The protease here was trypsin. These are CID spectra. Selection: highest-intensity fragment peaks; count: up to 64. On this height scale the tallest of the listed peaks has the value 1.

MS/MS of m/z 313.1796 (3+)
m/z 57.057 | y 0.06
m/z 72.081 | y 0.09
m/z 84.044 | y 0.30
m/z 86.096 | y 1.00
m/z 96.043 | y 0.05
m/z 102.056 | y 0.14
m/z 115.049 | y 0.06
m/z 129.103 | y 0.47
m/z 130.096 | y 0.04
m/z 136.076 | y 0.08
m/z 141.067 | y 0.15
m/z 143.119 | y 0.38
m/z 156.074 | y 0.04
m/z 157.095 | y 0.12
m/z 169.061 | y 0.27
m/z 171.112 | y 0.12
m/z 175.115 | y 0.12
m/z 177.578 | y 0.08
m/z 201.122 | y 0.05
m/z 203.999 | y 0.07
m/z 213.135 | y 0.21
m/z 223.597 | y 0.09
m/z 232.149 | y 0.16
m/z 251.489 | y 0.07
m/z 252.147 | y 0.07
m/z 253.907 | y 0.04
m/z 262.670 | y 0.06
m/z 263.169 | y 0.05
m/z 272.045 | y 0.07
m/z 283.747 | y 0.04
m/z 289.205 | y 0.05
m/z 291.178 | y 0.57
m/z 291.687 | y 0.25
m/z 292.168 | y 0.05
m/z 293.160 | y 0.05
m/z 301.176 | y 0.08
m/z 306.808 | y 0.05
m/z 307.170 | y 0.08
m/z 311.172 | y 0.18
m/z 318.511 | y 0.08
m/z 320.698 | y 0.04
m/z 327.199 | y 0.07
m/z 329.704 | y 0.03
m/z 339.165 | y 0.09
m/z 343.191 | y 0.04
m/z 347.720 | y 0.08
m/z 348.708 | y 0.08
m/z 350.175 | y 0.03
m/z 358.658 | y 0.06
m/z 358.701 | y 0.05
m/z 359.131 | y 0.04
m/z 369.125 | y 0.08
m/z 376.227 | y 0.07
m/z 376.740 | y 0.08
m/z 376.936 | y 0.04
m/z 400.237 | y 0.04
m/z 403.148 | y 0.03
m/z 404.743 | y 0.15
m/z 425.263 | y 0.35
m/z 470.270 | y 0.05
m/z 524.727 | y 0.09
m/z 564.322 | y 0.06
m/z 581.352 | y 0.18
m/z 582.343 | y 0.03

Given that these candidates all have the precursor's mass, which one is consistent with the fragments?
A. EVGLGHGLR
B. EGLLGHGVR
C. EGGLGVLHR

C

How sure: very strong
Ion assignments: 72.081 is imm. V; 84.044 is imm. E-18; 86.096 is imm. L/I; 102.056 is a1; 115.049 is GG internal; 143.119 is GL-28 internal; 169.061 is b2-18; 171.112 is GL internal; 213.135 is y3(2+); 232.149 is y6(3+); 262.670 is y4(2+); 291.178 is y5(2+); 307.170 is precursor-18(3+); 339.165 is b4-18; 347.720 is y6(2+); 376.227 is y7(2+); 404.743 is y8(2+); 425.263 is y3; 564.322 is y5-17; 581.352 is y5